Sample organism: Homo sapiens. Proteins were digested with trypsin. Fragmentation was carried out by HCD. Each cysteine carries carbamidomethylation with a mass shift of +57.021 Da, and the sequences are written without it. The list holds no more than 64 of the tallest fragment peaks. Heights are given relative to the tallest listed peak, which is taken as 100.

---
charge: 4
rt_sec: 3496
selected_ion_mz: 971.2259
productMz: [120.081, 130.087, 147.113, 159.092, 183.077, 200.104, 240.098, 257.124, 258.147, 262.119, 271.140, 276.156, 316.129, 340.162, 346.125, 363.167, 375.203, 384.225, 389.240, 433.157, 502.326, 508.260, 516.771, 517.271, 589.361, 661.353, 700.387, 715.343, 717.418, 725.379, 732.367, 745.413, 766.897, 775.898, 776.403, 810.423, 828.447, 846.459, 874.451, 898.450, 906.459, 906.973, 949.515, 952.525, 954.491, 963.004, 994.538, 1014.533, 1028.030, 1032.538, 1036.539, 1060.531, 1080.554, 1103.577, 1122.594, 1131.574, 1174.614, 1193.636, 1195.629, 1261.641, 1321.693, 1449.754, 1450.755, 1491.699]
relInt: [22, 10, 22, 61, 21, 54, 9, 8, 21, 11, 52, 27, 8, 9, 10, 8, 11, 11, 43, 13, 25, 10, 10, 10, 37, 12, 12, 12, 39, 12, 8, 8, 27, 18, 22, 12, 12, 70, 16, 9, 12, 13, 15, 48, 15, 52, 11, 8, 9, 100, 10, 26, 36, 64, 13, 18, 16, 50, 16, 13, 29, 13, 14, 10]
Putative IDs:
#1 TQAISVLHEMIQQTFNLFSTEDSSAAWEQSLLEK (confidence 0.90)
Monoisotopic mass: 3880.8829 Da | Matched intensity: 53% | Measured neutral mass: 3880.874 Da | Residues the ladder does not order: T1-S23
Assignments:
147.113  y1
276.156  y2
389.240  y3
502.326  y4
589.361  y5
717.418  y6
846.459  y7
1032.538  y8
516.771  y8 2+
1103.577  y9
1174.614  y10
1261.641  y11
130.087  y1-NH3
258.147  y2-H2O
700.387  y6-NH3
828.447  y7-H2O
1014.533  y8-H2O
508.260  y8-NH3 2+
200.104  internal-QA
257.124  internal-QQ
262.119  internal-FN
316.129  internal-WE
346.125  internal-TED
363.167  internal-TFN
375.203  internal-FNL
433.157  internal-STED
120.081  imm. F
159.092  imm. W
517.271  y8 2+ M+1